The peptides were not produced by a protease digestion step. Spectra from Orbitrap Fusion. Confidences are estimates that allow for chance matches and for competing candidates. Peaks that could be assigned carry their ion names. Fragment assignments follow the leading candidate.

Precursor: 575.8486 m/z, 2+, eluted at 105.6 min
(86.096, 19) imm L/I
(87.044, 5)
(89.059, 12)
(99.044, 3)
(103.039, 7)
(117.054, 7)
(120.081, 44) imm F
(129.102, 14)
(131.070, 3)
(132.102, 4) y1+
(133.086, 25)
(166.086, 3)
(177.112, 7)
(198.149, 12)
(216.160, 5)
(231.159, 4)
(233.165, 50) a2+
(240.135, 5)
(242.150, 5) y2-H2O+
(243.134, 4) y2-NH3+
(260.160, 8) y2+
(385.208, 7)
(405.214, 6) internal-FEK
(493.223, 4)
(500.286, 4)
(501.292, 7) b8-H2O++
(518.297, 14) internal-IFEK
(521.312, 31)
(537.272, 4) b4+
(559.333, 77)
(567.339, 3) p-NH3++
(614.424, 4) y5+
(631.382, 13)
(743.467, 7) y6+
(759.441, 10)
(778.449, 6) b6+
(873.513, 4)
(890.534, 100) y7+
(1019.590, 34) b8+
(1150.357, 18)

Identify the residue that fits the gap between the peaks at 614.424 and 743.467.
The difference is 129.043, which corresponds to glutamate (E), residue mass 129.043.

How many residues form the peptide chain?
Residues: 9.

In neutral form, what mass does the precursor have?
The expression (m/z − 1.00728) × 2 evaluates to 1149.683 Da.

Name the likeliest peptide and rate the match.
FIFEKILQL [99%]

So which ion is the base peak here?
m/z 890.534 is identified as y7+, representing the last 7 residues (FEKILQL), charge 1+.

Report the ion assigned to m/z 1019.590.
The peak at m/z 1019.590 is the ion b8+, which here means the first 8 residues (FIFEKILQ), charge 1+.